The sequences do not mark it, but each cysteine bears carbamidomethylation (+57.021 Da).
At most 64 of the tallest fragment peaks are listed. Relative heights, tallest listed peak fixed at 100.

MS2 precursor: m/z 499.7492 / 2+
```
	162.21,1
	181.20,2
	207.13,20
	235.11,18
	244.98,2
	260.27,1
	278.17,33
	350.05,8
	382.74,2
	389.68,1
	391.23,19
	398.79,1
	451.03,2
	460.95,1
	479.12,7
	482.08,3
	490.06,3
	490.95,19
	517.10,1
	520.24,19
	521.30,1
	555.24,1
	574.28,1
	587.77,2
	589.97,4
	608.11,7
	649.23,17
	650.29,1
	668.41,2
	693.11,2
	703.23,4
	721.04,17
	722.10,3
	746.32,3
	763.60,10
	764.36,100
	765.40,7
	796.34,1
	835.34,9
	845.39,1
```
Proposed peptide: YADEEIPR[Label:13C(6)] (confident, 99%)
Modified residues: a heavy SILAC label on R8
Formula: C37[13C]6H65N11O16
Monoisotopic mass: 997.4812 Da
Error: +2.6 ppm
Explained intensity: 82%
Bonds covered: 6 of 7
Measured neutral mass: 997.484 Da
Order not shown by the fragments: P7-R8
Fragment assignments: 764.36 is y6, 278.17 is y2, 207.13 is a2, 490.95 is precursor-H2O^2+, 520.24 is y4, 391.23 is y3, 235.11 is b2, 649.23 is y5, 835.34 is y7, 350.05 is b3, 608.11 is b5, 479.12 is b4, 765.40 is y6 M+1, 703.23 is b6-H2O, 746.32 is y6-H2O, 451.03 is a4, 382.74 is y6^2+, 521.30 is y4 M+1, 650.29 is y5 M+1

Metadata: Sample origin: Mus musculus. Digestion of the proteins employed trypsin. Measurements were performed with LTQ Orbitrap as the instrument. Fragment tolerance: 0.5 m/z.